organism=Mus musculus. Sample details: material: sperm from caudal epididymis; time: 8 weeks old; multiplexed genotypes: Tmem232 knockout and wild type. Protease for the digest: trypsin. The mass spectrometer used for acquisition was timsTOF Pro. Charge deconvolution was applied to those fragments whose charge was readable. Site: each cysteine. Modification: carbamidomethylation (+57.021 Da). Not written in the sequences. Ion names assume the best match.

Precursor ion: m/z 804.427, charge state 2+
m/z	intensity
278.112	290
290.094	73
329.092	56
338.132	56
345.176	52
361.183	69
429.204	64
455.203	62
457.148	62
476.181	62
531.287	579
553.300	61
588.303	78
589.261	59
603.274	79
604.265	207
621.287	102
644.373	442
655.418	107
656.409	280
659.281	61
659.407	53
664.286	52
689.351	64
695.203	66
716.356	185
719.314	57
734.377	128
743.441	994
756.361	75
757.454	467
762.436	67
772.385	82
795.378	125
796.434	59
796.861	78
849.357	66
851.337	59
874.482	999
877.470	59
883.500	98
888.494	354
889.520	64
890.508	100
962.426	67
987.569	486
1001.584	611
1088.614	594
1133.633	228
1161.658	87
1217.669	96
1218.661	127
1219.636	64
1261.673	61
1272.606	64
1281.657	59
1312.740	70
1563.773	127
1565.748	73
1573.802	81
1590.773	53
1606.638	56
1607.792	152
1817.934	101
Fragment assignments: 278.112 is b2; 603.274 is b5-H2O; 604.265 is b5-NH3; 621.287 is b5; 656.409 is y6; 716.356 is b6-H2O; 734.377 is b6; 743.441 is y7; 874.482 is y8; 987.569 is y9; 1088.614 is y10; 1217.669 is y11; 1312.740 is y12-H2O
Best hit: YNLETLMSPLGITR [99%]
Modifications: none
Chemical formula: C71H118N18O22S
Monoisotopic mass: 1606.8389 Da
Bond coverage: 7 of 13
Protein: Alpha-1-antitrypsin 1-5 (Serpina1e, Q00898)
Position in protein: 315-328
Protein's organism: Mus musculus
Observed mass: 1606.839 Da